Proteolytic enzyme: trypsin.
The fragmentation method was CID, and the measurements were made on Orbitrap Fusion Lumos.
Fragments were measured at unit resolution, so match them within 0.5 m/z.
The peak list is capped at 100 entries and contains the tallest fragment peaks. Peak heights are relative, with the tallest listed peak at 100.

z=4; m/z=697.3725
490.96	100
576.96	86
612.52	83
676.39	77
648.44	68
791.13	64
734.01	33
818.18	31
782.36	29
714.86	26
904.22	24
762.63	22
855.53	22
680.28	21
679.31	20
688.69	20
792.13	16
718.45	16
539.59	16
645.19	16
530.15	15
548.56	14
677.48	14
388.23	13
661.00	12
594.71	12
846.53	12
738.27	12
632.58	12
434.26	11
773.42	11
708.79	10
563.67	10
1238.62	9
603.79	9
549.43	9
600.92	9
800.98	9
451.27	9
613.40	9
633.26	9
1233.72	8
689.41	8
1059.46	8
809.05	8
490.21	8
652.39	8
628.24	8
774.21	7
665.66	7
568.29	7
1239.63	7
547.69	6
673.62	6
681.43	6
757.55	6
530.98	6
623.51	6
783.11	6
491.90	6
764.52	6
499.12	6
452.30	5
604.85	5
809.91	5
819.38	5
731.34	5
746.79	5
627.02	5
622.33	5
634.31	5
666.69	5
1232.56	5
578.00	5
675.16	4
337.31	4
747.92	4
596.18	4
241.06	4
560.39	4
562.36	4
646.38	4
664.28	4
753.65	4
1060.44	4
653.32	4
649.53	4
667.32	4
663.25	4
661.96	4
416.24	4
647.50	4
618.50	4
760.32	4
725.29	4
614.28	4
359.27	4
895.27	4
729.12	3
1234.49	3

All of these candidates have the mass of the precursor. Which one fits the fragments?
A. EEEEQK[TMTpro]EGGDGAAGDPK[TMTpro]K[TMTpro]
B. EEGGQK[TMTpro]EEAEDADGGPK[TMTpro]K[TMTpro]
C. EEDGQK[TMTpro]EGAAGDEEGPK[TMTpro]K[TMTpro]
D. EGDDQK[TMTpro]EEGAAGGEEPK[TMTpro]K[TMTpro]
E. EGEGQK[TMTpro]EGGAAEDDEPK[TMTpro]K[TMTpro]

EEEEQK[TMTpro]EGGDGAAGDPK[TMTpro]K[TMTpro], candidate A. Tally of matched b and y ions: 25 for A, 9 for B, 9 for C, 12 for D and 9 for E.

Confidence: high, 99%
Interpreted peaks: 451.27 = y(1) | 490.96 = y(3)++ | 548.56 = y(4)++ | 576.96 = y(5)++ | 612.52 = y(6)++ | 676.39 = y(8)++ | 734.01 = y(9)++ | 762.63 = y(10)++ | 791.13 = y(11)++ | 855.53 = y(12)++ | 714.86 = y(13)+++ | 388.23 = b(3) | 645.19 = b(5) | 603.79 = b(7)++ | 632.58 = b(8)++ | 661.00 = b(9)++ | 718.45 = b(10)++ | 782.36 = b(12)++ | 818.18 = b(13)++ | 904.22 = b(15)++ | 434.26 = y(1)-NH3 | 241.06 = b(2)-H2O | 499.12 = b(4)-H2O | 628.24 = b(5)-NH3 | 1059.46 = b(6)-H2O | 846.53 = b(14)++ or y(12)-H2O++ | 646.38 = b(5) 13C